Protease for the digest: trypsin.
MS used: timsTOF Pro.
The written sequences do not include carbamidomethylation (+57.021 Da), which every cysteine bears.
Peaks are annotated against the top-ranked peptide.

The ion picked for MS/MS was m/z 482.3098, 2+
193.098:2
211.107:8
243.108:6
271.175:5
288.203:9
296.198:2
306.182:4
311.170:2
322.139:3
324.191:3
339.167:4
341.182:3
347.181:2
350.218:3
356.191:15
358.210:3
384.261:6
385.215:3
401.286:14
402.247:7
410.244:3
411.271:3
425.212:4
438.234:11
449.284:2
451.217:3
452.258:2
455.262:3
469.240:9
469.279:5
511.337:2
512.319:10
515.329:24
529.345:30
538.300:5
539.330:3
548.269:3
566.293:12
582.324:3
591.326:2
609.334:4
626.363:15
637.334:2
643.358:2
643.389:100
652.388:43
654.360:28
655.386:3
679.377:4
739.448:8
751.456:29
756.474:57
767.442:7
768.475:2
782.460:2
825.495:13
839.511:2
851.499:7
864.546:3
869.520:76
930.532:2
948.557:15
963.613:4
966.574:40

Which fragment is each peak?
288.20 y_2, 402.25 y_3, 515.33 y_4, 652.39 y_5, 751.46 y_6, 864.55 y_7, 449.28 b_4, 271.18 y_2-NH3, 385.22 y_3-NH3, 963.61 precursor

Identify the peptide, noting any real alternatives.
  VLVHLNLR (0.99)